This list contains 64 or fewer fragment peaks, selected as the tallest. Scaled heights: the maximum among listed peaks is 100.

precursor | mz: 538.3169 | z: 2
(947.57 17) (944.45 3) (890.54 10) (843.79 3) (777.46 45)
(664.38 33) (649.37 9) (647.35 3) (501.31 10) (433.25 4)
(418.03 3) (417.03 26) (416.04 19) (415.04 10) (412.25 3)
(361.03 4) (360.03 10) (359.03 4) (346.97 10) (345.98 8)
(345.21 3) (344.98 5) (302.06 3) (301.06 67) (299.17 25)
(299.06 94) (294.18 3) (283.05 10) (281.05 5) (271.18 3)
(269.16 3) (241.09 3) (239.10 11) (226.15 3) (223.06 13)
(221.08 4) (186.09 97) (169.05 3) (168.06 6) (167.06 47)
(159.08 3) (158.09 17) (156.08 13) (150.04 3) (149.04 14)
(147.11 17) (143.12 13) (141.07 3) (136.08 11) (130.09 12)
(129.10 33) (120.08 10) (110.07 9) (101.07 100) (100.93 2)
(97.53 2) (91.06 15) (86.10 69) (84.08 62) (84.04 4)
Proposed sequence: [+57.0215]-AGIIYRPTK, probability 80%
Neutral mass: 1074.619 Da
Identified fragments:
84.08,K-NH3 immonium
86.10,L/I immonium
101.07,a1
129.10,y1-H2O
130.09,y1-NH3
136.08,Y immonium
147.11,y1
158.09,a2
186.09,b2
271.18,a3
299.17,b3
345.21,y3
412.25,b4
433.25,internal IYR
501.31,y4
647.35,y5-NH3
664.38,y5
777.46,y6
890.54,y7
947.57,y8

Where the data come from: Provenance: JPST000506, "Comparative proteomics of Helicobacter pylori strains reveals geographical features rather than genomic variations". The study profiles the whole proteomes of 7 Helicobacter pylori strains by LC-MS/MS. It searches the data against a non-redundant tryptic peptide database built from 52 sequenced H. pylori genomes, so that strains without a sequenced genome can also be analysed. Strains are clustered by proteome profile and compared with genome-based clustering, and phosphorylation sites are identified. Conditions of this sample: organism: Helicobacter pylori. The proteins underwent trypsin digestion.